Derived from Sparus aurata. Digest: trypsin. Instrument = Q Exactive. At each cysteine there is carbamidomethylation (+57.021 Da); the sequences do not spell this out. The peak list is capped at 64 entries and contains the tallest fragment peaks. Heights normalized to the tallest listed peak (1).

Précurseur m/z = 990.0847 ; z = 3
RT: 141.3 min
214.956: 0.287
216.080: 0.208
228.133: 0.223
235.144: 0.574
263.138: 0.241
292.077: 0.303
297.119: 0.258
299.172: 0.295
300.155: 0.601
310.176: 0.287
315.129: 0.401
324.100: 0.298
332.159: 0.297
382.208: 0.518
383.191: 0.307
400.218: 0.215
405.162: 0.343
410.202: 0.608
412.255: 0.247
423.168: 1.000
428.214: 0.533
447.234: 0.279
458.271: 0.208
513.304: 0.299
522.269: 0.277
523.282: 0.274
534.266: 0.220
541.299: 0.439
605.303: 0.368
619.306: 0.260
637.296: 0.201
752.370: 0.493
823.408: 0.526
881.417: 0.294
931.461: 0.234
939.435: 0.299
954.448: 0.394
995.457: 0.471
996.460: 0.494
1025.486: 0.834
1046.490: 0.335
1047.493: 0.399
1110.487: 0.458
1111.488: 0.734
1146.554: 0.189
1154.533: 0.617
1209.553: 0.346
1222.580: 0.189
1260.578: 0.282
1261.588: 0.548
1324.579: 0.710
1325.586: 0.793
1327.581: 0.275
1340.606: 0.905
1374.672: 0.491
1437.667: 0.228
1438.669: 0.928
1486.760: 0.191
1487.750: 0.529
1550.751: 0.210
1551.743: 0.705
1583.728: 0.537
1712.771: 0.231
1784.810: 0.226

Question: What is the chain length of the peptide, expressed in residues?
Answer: A total of 26 residues.

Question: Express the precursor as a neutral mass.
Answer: 2967.232 Da; that is (m/z − 1.00728) times 3.

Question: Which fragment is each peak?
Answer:
- b3, 423.168
- y11, 1340.606
- y9, 1025.486
- y10, 1154.533
- a2, 235.144
- y14, 1583.728
- y7, 823.408
- y6, 752.370
- y8, 954.448
- y5, 605.303
- b3-H2O, 405.162
- y2, 310.176
- y3, 447.234
- b2, 263.138
- y15, 1712.771
- y4, 534.266

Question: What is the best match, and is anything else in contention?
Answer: VYCMLGDGECAEGSVWEAMAFASHYK
Confidence: near certain
Probable second peptide in the scan: EAGGILLDVDGGPFDLM[+15.9949]SR, 2+, precursor 989.48. Ions: b4 315.129, b5 428.214, y4 522.269, b6 541.299, y5 637.296, y7 881.417, y9 995.457, y10 1110.487, y11 1209.553, y12 1324.579, y13 1437.667, y14 1550.751